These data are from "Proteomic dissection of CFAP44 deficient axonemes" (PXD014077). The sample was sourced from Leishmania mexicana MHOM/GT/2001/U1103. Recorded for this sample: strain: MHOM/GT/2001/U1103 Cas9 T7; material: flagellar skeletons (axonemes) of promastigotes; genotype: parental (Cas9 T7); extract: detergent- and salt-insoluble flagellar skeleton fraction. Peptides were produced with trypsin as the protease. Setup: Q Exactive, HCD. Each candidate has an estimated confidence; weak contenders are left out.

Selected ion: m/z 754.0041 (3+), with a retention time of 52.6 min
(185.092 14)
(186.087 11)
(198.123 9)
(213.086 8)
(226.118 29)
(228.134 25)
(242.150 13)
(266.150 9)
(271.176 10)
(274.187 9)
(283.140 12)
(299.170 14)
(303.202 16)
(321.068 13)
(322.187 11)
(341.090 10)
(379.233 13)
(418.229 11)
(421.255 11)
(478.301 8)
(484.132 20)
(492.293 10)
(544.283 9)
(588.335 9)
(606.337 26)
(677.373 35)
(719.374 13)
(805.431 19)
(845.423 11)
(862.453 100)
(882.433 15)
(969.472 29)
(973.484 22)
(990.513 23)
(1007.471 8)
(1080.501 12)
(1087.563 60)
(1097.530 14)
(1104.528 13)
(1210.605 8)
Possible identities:
  TTQC[Carbamidomethyl]C[Carbamidomethyl]YMIDPQGQANAFVR [99%]
PTMs: carbamidomethylation on C4 and carbamidomethylation on C5; Monoisotopic mass: 2258.9871 Da; Error: +1.5 ppm; Explained intensity: 63%; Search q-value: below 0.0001; From protein: Dynein heavy chain (LMXM_14_1060, E9APV2); Residues: 3017-3035; Protein's organism: Leishmania mexicana; Neutral mass: 2258.990 Da; Residues whose order the peaks leave open: T1-D9, V18-R19
Matched peaks:
185.09: b2-H2O+
186.09: int(QG)
198.12: int(PQ-CO)
213.09: int(DP)
226.12: int(PQ)
274.19: y2+
283.14: int(PQG)
321.07: int(C[Carbamidomethyl]C[Carbamidomethyl])
421.26: y3+
484.13: int(C[Carbamidomethyl]C[Carbamidomethyl]Y)
492.29: y4+
544.28: y10++
606.34: y5+
677.37: y6+
805.43: y7+
845.42: y8-NH3+
862.45: y8+
973.48: y9-NH3+
990.51: y9+
1087.56: y10+